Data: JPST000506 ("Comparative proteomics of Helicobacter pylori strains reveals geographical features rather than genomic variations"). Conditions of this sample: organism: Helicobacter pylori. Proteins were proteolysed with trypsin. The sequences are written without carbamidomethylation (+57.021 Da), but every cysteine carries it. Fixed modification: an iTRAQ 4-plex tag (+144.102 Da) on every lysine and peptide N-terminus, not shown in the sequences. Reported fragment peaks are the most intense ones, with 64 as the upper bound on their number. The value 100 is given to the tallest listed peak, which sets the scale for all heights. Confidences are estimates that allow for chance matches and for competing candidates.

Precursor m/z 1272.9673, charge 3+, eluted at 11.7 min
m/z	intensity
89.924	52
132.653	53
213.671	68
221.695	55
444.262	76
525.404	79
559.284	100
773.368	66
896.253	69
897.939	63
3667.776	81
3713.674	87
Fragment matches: 444.262: b3 +LAD, 559.284: b4 +D, 773.368: b6 +VD, 897.939: b15²⁺
Proposed peptide: LADDVDLEQVANETHGHVGADLAALCSEAALQAIR
Match probability: 0.60
Alternatives: none in contention
Measured neutral mass: 3815.880 Da